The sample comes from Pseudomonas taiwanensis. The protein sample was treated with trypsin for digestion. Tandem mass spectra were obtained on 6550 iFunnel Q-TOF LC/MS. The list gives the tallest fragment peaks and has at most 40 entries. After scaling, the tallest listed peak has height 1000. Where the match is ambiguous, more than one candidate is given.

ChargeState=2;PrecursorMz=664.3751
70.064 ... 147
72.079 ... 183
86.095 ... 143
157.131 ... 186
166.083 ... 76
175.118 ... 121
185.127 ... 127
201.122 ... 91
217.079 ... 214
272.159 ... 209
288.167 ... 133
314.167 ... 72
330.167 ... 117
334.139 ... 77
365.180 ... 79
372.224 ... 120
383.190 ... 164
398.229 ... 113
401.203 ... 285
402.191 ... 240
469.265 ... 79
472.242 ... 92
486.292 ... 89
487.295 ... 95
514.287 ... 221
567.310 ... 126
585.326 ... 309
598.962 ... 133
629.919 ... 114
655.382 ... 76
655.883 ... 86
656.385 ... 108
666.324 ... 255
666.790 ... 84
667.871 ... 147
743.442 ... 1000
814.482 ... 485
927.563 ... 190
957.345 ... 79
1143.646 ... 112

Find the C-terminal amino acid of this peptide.
Arginine, i.e. R.

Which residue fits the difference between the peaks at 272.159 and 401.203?
Measured gap 129.044 versus residue mass 129.043: a match to glutamate (E).

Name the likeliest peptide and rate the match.
ALSELAPSSLALR - 0.99

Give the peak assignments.
70.064 is Imm-P | 86.095 is Imm-L/I | 157.131 is a2 | 175.118 is y1 | 185.127 is b2 | 201.122 is internal-LS | 272.159 is b3 | 330.167 is internal-LSE | 372.224 is y7++ | 383.190 is b4-H2O | 401.203 is b4 | 486.292 is a5 | 514.287 is b5 | 567.310 is b6-H2O | 585.326 is b6 | 655.382 is p-H2O++ | 655.883 is p-H2O++ isotope | 656.385 is p-H2O++ 2nd isotope | 743.442 is y7 | 814.482 is y8 | 927.563 is y9 | 1143.646 is y11

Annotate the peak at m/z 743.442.
The ion at m/z 743.442 is y7, corresponding to the last 7 residues (PSSLALR), charge 1+.